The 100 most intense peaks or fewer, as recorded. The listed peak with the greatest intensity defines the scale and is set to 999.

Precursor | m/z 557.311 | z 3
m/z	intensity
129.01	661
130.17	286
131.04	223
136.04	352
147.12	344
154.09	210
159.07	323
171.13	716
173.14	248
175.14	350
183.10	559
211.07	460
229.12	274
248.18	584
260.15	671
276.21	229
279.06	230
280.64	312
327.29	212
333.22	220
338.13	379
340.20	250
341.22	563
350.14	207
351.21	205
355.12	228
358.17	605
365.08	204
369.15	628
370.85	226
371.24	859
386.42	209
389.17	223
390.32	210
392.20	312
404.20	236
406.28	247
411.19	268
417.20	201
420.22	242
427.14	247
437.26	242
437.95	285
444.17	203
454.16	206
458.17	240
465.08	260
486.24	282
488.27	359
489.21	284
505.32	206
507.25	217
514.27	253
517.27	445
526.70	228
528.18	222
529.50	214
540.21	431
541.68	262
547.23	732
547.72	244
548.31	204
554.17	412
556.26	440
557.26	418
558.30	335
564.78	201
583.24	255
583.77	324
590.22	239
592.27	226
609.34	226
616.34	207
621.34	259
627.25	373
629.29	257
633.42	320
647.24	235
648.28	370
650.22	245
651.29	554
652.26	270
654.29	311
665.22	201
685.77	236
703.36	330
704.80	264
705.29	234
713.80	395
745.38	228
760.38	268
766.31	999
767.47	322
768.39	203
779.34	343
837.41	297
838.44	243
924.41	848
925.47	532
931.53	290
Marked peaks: 766.31 -> y(6) | 924.41 -> y(8) | 260.15 -> y(2) | 129.01 -> y(1)-H2O | 248.18 -> a(2) | 651.29 -> y(5) | 925.47 -> y(8) iso1 | 488.27 -> y(4) | 136.04 -> Imm-Y | 147.12 -> y(1) | 767.47 -> y(6) iso1 | 633.42 -> b(5) | 837.41 -> y(7) | 486.24 -> b(4) | 652.26 -> y(5) iso1 | 276.21 -> b(2) | 355.12 -> b(3)-H2O | 389.17 -> y(3) | 616.34 -> b(5)-NH3 | 417.20 -> b(7)^2
Proposed sequence: FKPLFLSADYVEIK
Confidence in the match: 0.99
PTMs: none
Monoisotopic mass: 1668.9127 Da
Intensity explained: 26%
Cleavages seen: 11 of 13
Protein: 2OG-Fe(II) oxygenase (Tery_3466, Q10YW7)
Organism: Trichodesmium erythraeum

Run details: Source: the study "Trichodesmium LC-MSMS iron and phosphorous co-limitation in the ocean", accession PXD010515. The sample was obtained from Trichodesmium erythraeum IMS101. Sample conditions: strain: IMS101. Protein digestion was performed with trypsin. The instrument in this experiment was Orbitrap Fusion. The fragment scans are low resolution (about ±0.5 m/z).